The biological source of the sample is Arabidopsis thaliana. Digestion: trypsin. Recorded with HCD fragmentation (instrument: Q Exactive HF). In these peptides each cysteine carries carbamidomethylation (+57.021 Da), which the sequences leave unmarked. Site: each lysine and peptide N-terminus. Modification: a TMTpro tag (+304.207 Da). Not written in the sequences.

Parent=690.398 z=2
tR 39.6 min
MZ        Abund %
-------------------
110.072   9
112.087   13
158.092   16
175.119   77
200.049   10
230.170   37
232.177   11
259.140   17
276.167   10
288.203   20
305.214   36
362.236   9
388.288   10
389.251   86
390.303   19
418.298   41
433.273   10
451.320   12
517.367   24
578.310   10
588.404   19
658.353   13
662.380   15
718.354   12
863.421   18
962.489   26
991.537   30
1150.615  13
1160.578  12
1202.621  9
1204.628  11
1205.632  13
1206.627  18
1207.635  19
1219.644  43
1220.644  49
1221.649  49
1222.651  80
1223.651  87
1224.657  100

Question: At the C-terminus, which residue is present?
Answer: Arginine, written R.

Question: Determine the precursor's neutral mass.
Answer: 1378.781 Da, which is the difference m/z − 1.00728 multiplied by 2.

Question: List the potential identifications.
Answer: LVASNSDITR
Probability: 99%

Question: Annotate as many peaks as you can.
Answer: 389.251: y3, 175.119: y1, 418.298: b1, 305.214: cleaved tag, 991.537: b7, 962.489: y9, 517.367: b2, 588.404: b3, 390.303: a1, 863.421: y8, 259.140: y2-NH3, 158.092: y1-NH3, 112.087: immonium R-NH3, 276.167: y2

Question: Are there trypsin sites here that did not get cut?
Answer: Zero missed sites.

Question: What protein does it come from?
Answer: (thale cress) hypothetical protein (At3g62810, A0A384KE42), residues 44 to 53.